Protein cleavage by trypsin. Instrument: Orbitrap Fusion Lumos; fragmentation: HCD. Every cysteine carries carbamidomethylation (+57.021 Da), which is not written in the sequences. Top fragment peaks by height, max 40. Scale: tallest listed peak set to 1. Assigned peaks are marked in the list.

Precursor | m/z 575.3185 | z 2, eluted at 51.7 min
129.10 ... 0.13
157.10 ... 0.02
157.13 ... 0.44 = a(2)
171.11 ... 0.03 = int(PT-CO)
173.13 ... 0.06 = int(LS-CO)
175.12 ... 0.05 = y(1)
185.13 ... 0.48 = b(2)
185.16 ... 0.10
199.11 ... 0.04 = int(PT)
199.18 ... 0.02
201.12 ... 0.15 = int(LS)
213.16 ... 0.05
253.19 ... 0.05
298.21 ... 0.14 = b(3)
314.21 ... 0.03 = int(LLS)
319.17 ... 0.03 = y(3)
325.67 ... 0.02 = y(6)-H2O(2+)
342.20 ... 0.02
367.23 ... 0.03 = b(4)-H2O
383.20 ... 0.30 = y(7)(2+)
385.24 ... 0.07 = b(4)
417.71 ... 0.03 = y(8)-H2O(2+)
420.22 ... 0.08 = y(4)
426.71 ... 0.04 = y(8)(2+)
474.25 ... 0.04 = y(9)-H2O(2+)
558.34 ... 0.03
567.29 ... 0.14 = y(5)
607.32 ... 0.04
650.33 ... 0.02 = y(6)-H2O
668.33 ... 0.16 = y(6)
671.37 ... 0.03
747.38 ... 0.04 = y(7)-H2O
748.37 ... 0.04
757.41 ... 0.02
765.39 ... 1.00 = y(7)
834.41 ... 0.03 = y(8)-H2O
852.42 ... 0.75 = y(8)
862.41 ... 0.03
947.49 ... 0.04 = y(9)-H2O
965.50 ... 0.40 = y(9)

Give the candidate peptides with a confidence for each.
ALLSPTFTSGR
Estimated confidence: secure, 99%